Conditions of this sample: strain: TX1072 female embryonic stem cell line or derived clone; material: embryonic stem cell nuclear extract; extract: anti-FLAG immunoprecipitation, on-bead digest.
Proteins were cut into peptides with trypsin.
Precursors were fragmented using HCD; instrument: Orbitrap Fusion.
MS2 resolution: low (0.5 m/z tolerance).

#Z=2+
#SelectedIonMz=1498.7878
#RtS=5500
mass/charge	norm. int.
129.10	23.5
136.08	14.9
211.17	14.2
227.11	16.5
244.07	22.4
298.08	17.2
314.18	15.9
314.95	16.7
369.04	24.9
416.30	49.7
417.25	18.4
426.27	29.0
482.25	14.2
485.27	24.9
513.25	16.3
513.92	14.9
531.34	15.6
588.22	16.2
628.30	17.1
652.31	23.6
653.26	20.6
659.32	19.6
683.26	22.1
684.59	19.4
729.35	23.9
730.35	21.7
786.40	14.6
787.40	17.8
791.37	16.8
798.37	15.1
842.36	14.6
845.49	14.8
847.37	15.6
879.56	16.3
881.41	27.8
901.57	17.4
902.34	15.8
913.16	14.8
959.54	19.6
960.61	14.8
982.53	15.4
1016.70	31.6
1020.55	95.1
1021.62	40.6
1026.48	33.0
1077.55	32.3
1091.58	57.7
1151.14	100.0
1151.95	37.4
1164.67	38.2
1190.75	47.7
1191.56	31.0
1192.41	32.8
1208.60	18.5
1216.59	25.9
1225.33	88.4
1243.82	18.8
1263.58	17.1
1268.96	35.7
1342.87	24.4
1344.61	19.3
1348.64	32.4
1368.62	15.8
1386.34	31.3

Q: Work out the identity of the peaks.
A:
416.30	y_3 +LRK
531.34	y_4 +D
588.22	y_5 +G
659.32	y_6 +A
1020.55	y_9 +PTY
1091.58	y_10 +A
1190.75	y_11 +V
1348.64	y_13 +SA
1225.33	y_24++
1268.96	y_25++ +S
227.11	b_2 +LI
314.18	b_3 +S
845.49	b_8
959.54	b_9 +N
129.10	y_1-H2O
513.25	y_4-H2O
136.08	imm Y
417.25	y_3 M+1
960.61	b_9 M+1
1021.62	y_9 M+1
1191.56	y_11 M+1

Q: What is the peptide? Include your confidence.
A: LISFSPTVNTSVSIMASAVAPTYAGDLRK (99%)

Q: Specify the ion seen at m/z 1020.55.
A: The peak at m/z 1020.55 is assigned to y_9, which represents the last 9 residues (PTYAGDLRK), charge 1+.

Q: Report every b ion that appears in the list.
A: b2, b3, b8 and b9.

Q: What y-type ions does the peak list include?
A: y3, y4, y5, y6, y9, y10, y11, y13, y24 and y25.